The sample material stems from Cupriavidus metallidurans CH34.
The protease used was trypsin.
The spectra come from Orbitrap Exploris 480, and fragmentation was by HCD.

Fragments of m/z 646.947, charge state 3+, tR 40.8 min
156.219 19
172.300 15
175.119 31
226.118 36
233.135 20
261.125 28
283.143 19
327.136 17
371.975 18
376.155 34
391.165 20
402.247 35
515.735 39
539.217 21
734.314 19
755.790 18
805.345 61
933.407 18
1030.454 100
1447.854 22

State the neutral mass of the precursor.
Neutral mass: 1937.819 Da; formula: (m/z − 1.00728) × 3.

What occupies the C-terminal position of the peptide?
R, arginine.

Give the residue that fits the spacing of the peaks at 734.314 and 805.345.
They sit 71.031 apart, and that matches alanine (A) (residue mass 71.037).

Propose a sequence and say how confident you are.
M(ox)LDYNQQPQAAC(cam)C(cam)APR
Probability correct: 0.99

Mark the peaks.
m/z 175.12: y1
m/z 226.12: int QP
m/z 233.14: a2
m/z 261.13: b2
m/z 376.16: b3
m/z 515.74: y9 2+
m/z 539.22: b4
m/z 734.31: y6
m/z 805.35: y7
m/z 933.41: y8
m/z 1030.45: y9